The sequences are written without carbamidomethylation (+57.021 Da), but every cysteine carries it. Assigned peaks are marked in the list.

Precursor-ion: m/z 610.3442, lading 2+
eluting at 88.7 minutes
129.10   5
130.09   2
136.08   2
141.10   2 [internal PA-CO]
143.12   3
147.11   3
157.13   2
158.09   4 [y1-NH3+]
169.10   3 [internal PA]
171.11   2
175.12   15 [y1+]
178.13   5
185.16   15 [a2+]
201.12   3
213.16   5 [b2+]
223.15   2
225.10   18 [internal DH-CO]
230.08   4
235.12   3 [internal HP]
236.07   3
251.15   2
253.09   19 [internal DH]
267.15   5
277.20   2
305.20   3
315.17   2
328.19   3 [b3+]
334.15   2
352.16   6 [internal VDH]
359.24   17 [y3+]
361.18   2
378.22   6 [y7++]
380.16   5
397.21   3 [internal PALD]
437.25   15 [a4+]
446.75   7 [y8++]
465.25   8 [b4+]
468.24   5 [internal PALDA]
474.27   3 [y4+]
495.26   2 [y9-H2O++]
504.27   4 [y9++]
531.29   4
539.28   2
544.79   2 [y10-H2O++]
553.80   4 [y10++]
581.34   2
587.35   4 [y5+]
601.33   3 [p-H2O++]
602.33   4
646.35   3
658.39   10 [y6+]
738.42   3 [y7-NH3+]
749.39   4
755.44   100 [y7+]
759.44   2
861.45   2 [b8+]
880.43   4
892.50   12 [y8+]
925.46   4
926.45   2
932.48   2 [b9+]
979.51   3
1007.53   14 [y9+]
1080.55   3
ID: IVDHPALDAIR, 99%
Calculated mass: 1218.6721 Da
Share of listed intensity explained: 77%
Species: Cupriavidus metallidurans

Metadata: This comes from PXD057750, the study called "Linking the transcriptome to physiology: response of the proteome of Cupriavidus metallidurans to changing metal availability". In terms of species, the sample is from Cupriavidus metallidurans CH34. Recorded for this sample: medium: Tris-buffered mineral salt medium with sodium gluconate. Protein digestion was performed with trypsin. Mass spectrometer Orbitrap Exploris 480, fragmentation HCD.